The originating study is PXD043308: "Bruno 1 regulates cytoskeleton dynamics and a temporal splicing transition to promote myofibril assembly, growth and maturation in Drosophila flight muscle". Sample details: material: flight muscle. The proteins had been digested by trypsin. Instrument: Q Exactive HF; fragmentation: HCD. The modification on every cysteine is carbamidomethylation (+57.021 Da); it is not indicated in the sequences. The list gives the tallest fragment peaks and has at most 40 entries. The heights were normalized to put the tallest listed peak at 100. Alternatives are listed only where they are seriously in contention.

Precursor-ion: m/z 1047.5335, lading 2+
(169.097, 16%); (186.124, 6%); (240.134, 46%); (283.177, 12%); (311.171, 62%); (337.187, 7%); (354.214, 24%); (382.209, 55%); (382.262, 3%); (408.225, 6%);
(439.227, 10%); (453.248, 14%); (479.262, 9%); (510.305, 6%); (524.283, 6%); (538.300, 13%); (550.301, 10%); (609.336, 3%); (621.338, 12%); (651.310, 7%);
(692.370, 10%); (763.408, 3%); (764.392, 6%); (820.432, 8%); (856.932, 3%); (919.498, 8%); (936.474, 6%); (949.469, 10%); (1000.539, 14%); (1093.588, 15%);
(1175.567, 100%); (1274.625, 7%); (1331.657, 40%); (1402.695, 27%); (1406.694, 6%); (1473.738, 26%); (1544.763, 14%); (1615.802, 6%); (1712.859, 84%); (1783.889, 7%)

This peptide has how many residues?
24 residues in total.

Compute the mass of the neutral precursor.
From (m/z − 1.00728) × 2 we get 2093.052 Da.

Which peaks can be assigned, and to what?
169.097 b2, 240.134 b3, 283.177 a4, 311.171 b4, 354.214 a5, 382.209 b5, 439.227 int PAAAAG, 479.262 b6, 550.301 b7, 621.338 b8, 651.310 y7, 692.370 b9, 763.408 b10, 764.392 y8, 820.432 b11, 856.932 y19^2, 919.498 b12, 949.469 y10, 1175.567 y12, 1274.625 y13, 1331.657 y14, 1402.695 y15, 1473.738 y16, 1544.763 y17, 1615.802 y18, 1712.859 y19, 1783.889 y20

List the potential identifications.
PAAAAPAAAAGVPEANITSGGSSR - 99%

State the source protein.
Fatty acid synthase (FASN1, B7Z001), residues 2225 to 2248.

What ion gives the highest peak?
The ion at m/z 1175.567 is y12, corresponding to the last 12 residues (PEANITSGGSSR), charge 1+.

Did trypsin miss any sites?
It has none.